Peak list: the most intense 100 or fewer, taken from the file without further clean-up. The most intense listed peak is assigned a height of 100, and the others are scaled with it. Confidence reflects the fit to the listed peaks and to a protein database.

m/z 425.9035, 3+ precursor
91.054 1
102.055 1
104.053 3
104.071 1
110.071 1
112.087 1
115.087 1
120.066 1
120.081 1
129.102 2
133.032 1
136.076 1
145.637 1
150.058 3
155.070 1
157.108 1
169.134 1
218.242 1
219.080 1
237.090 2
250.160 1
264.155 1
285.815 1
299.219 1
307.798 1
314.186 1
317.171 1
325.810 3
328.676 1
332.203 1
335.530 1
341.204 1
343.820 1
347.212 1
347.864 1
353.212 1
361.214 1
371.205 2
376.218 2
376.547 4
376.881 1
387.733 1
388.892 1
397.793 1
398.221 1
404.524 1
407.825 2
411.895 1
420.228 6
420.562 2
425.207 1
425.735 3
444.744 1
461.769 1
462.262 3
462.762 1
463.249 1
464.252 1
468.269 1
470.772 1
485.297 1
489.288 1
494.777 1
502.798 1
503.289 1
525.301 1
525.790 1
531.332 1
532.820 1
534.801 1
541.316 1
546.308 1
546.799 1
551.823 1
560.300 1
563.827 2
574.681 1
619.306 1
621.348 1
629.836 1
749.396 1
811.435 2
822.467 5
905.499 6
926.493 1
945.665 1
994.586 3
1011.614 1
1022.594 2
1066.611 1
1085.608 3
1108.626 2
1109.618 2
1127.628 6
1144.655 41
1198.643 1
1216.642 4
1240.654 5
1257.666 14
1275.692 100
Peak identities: 150.058: y1+, 237.090: y2+, 749.396: y6+, 905.499: y7+, 560.300: y9++, 371.205: b3+, 264.155: b4++, 328.676: b5++, 470.772: b7++, 563.827: b9++, 219.080: y2-H2O+, 444.744: y7-NH3++, 120.081: b2-NH3++, 398.221: b6-NH3++, 461.769: b7-H2O++, 462.262: b7-NH3++, 1022.594: b8-NH3+, 1108.626: b9-H2O+, 420.228: p-NH3+++, 1275.692: p+, 102.055: imm(E), 104.053: imm(M), 112.087: imm(R-NH3), 420.562: p-NH3+++ M+1, 462.762: b7-NH3++ M+1
Possible identities:
#1 RVDRERKVSM, 90%
Molecular formula: C51H94N20O16S | Matched intensity: 51% | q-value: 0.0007 | Protein match: Casein kinase I isoform epsilon (CSNK1E, P49674) | Location: 369-378 | Precursor neutral mass: 1274.689 Da | Order not shown by the fragments: V2-D3, R6-K7

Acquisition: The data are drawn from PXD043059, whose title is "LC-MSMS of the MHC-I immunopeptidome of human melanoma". The sample was sourced from Homo sapiens. Sample details: extract: MHC class I immunoprecipitated peptides. Digestion enzyme: none used. Instrument: orbitrap.